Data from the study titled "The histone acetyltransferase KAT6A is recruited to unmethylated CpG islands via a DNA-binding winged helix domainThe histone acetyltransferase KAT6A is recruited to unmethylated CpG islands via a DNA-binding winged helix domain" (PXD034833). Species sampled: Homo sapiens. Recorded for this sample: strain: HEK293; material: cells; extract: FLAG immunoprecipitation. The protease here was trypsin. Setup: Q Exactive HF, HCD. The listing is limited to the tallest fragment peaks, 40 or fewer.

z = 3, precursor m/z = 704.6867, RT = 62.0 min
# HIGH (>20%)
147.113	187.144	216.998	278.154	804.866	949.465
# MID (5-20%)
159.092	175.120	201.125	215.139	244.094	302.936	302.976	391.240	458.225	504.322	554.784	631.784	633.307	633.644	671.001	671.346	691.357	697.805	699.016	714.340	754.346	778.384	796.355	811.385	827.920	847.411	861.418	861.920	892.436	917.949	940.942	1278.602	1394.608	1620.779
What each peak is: {"147.11": "y1", "278.15": "y2", "391.24": "y3", "504.32": "y4", "714.34": "y11^2", "778.38": "y12^2", "827.92": "y13^2", "892.44": "y14^2", "949.47": "y15^2", "633.31": "y15^3", "671.00": "y16^3", "215.14": "b2", "458.23": "b4", "804.87": "b13^2", "861.42": "b14^2", "917.95": "b15^2", "847.41": "y7-H2O", "940.94": "y15-NH3^2", "796.36": "b13-NH3^2", "187.14": "a2", "699.02": "precursor-NH3^3", "244.09": "internal NE", "633.64": "y15^3 iso1", "861.92": "b14^2 iso1"}
Proposed sequence: TLNEVKNYERDMDIIMK - 99%
Modifications: none
Calculated monoisotopic mass: 2111.0391 Da
Intensity explained: 77%
Bonds covered: 10 of 16
Protein match: Serine/threonine-protein kinase RIO1 (RIOK1, Q9BRS2)
Order taken from the database: N7-D13